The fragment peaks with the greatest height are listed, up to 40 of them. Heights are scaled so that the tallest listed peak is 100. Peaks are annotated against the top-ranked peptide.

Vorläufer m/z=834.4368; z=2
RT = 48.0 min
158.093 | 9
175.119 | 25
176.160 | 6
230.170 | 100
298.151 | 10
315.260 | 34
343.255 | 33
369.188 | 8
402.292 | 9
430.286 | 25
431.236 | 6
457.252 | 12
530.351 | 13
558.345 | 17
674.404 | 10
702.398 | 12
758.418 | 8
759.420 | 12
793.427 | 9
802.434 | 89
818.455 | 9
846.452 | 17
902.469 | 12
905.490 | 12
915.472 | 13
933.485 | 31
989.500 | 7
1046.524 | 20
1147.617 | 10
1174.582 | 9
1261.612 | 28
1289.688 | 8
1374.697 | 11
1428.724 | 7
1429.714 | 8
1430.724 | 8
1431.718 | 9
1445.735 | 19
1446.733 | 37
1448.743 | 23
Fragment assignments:
  230.170 tag ion
  802.434 precursor-CH4SO^2+
  315.260 a1
  343.255 b1
  933.485 b8
  1261.612 y14-CH4SO
  175.119 y1
  430.286 b2
  1046.524 y12-CH4SO
  558.345 b3
  846.452 b7
  530.351 a3
  915.472 b8-H2O
  702.398 b5
  905.490 a8
  457.252 y5-CH4SO
  902.469 y10-CH4SO
  759.420 b6
  1147.617 b10
  674.404 a5
  158.093 y1-NH3
  818.455 a7
  1174.582 y13-CH4SO
  402.292 a2
  1289.688 b12
  758.418 y8-CH4SO
  989.500 y11-CH4SO
Peptide: [TMT6plex]-LSQGSGSSITAAGM[Oxidation]R (near certain)
PTMs: a TMT 6/10/11-plex tag on the N-terminus and oxidation on M14; Elemental formula: C64[13C]4H119N20[15N]O25S; Calculated monoisotopic mass: 1666.8511 Da; Share of listed intensity explained: 78%; Backbone bonds with an ion: 10 of 14; Source protein: Ras/Rap GTPase-activating protein SynGAP (Syngap1, F6SEU4); Protein's organism: Mus musculus; Neutral mass: 1666.859 Da; Residues the ladder does not order: G4-S5, I9-T10, G13-M14

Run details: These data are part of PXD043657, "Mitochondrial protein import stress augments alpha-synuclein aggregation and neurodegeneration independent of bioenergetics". Organism(s): Mus musculus. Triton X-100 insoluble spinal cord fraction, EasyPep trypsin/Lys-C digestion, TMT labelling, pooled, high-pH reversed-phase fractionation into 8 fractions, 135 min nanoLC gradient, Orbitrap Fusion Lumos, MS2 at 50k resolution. Sample details: material: spinal cord, Triton X-100 insoluble fraction; extract: 0.5% Triton X-100 insoluble fraction. Proteins were proteolysed with trypsin. Analysis was carried out on Orbitrap Fusion Lumos.